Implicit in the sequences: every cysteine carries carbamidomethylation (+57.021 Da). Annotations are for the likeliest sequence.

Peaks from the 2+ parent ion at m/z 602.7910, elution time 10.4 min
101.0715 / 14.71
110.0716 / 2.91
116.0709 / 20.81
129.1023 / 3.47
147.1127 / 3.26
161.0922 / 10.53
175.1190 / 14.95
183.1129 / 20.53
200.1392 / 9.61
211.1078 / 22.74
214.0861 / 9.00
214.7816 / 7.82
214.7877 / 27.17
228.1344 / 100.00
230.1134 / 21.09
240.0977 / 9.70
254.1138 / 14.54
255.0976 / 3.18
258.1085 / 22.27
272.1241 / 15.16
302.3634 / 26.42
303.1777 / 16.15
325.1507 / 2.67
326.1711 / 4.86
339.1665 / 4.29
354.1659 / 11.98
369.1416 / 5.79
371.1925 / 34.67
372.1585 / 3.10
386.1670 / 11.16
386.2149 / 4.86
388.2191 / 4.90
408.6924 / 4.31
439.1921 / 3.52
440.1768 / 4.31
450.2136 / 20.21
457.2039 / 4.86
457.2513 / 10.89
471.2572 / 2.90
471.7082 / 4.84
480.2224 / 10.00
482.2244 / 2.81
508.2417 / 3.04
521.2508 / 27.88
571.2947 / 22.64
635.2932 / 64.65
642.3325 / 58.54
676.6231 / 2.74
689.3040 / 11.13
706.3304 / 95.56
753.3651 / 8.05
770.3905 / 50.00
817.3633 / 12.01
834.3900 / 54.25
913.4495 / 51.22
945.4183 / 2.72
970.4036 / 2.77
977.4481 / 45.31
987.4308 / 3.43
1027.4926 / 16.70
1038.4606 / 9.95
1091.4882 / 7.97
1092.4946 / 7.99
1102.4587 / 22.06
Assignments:
175.1190	y1 +R
303.1777	y2 +Q
450.2136	y3 +M[Oxidation]
521.2508	y4 +A
635.2932	y5 +N
706.3304	y6 +A
834.3900	y7 +Q
977.4481	y8 +E[Methyl]
1091.4882	y9 +N
228.1344	b2 +IN
371.1925	b3 +E[Methyl]
386.2149	y3-CH4SO
457.2513	y4-CH4SO
571.2947	y5-CH4SO
642.3325	y6-CH4SO
689.3040	y6-NH3
770.3905	y7-CH4SO
817.3633	y7-NH3
913.4495	y8-CH4SO
480.2224	y8-H2O(2+)
1027.4926	y9-CH4SO
211.1078	b2-NH3
354.1659	b3-NH3
482.2244	b4-NH3
200.1392	a2
230.1134	internal-NE[Methyl]-CO
240.0977	internal-NE[Methyl]-H2O
254.1138	internal-E[Methyl]Q-H2O
258.1085	internal-NE[Methyl]
272.1241	internal-E[Methyl]Q
386.1670	internal-NE[Methyl]Q
457.2039	internal-NE[Methyl]QA
101.0715	imm. Q
1092.4946	y9 iso1
Sequence: INE[Methyl]QANAM[Oxidation]QR [fairly confident, 90%]
Chemical formula: C47H81N17O18S | Mass error: +0.7 ppm | Matched intensity: 79% | Backbone bonds with an ion: 9 of 9 | Precursor neutral mass: 1203.567 Da | Stretches of unproven order: none

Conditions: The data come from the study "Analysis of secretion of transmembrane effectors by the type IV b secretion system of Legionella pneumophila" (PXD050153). The specimen is from Legionella pneumophila. Digested with trypsin. Fragmentation by HCD; spectra measured on Q Exactive.